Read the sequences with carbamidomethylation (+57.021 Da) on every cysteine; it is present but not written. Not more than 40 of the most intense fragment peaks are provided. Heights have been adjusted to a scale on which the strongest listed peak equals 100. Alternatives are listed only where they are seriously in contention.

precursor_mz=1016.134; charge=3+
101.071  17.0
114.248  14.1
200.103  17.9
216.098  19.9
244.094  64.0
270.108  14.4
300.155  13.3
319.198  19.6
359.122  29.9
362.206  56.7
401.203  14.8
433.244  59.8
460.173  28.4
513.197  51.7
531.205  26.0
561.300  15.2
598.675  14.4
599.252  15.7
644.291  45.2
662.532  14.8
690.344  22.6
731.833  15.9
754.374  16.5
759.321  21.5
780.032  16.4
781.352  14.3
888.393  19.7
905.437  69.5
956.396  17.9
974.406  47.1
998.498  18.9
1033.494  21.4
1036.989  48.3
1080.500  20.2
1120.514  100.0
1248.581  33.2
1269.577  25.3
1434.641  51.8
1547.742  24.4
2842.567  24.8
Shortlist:
1. DQDTALDQSPTQAQLDAQSQSQEQANTK - secure, 99%
Mods: none
Elemental formula: C121H196N38O54
Monoisotopic mass: 3045.3759 Da
Organism: Drosophila melanogaster
Precursor neutral mass: 3045.380 Da
Residues the ladder does not order: D1-Q2, P10-Q14, D16-A17, S21-Q22, N26-K28
Assigned peaks: 362.206 y(3) +NTK; 433.244 y(4) +A; 561.300 y(5) +Q; 690.344 y(6) +E; 905.437 y(8) +SQ; 1033.494 y(9) +Q; 1120.514 y(10) +S; 1248.581 y(11) +Q; 1434.641 y(13) +DA; 1547.742 y(14) +L; 1036.989 y(19)++; 1080.500 y(20)++ +S; 244.094 b(2) +DQ; 359.122 b(3) +D; 460.173 b(4) +T; 531.205 b(5) +A; 644.291 b(6) +L; 759.321 b(7) +D; 974.406 b(9) +QS; 888.393 y(8)-NH3; 513.197 b(5)-H2O; 956.396 b(9)-H2O; 216.098 a(2); 200.103 int. QA; 300.155 int. ALD; 401.203 int. DTAL; 101.071 immonium Q

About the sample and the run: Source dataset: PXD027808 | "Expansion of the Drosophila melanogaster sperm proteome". In terms of species, the sample is from Drosophila melanogaster. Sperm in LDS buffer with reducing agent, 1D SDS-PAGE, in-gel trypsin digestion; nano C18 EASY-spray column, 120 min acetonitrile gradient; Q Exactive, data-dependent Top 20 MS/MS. The sample: strain: w1118; material: sperm from seminal vesicles; time: 7 days old; medium: cornmeal medium. Proteins were subjected to digestion with trypsin. Note that the instrument was Q Exactive.